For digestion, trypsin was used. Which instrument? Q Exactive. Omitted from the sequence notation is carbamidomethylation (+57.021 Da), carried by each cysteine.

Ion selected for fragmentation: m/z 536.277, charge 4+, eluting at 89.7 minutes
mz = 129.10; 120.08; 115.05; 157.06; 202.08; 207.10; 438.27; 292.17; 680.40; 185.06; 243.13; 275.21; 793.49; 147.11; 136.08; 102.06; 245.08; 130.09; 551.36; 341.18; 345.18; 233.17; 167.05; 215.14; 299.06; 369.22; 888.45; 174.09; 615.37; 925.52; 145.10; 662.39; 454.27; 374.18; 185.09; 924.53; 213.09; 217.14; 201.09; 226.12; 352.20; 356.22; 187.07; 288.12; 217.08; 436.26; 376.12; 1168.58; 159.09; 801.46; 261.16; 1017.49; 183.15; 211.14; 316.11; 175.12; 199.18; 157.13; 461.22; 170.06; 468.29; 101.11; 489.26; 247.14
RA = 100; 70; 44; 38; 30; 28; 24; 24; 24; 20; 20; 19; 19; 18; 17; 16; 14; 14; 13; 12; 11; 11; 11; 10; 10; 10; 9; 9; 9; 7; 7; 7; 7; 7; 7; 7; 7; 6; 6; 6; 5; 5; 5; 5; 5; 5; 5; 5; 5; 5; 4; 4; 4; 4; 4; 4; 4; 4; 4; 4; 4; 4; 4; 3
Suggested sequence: SNPDKLFTADEMIEIYKK [confident]
Elemental formula: C96H152N22O31S
Monoisotopic mass: 2141.0715 Da
Cleavages seen: 9 of 17
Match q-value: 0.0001
Protein match: Enolase (eno, A0AA87NK67)
Order taken from the database: S1-N2, P3-A9, D10-E11
Peak annotations: 147.11 is y1, 275.21 is y2, 438.27 is y3, 551.36 is y4, 680.40 is y5, 793.49 is y6, 924.53 is y7, 1168.58 is y9, 202.08 is b2, 129.10 is y1-H2O, 130.09 is y1-NH3, 662.39 is y5-H2O, 185.06 is b2-NH3, 174.09 is a2, 288.12 is int. TAD, 316.11 is int. ADE, 341.18 is int. PDK, 356.22 is int. IEI, 374.18 is int. EMI, 376.12 is int. DEM, 454.27 is int. PDKL, 101.11 is imm(K), 102.06 is imm(E), 120.08 is imm(F), 136.08 is imm(Y)